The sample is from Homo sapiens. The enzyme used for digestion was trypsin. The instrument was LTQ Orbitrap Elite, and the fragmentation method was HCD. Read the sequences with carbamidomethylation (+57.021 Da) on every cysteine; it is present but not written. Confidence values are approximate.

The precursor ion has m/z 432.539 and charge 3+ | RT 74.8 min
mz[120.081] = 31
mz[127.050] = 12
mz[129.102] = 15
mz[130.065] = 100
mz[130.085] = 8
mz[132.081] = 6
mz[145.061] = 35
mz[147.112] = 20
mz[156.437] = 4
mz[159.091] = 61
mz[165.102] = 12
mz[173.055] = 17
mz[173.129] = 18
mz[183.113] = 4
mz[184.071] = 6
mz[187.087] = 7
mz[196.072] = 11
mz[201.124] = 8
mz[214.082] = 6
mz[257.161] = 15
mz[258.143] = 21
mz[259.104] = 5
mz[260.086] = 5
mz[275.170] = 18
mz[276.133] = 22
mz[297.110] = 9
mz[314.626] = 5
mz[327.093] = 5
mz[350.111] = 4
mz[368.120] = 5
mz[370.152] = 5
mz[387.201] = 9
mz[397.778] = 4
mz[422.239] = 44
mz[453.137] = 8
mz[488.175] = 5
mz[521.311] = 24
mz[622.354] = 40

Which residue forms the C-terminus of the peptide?
K, that is, lysine.

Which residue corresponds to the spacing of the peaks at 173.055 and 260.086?
The observed gap, 87.031, agrees with the residue mass of serine (S), 87.032.

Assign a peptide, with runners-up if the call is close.
DGSGNGWTVFQK (prob. 0.99)

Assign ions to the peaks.
159.09 immonium W; 422.24 y3; 622.35 y5; 145.06 a2; 120.08 immonium F; 521.31 y4; 276.13 internal FQ; 258.14 y2-NH3; 147.11 y1; 275.17 y2; 173.13 internal TV-CO; 173.06 b2; 257.16 y2-H2O; 129.10 y1-H2O; 387.20 internal WTV; 201.12 internal TV; 130.09 y1-NH3; 488.18 b6; 259.10 internal SGN; 260.09 b3; 183.11 internal TV-H2O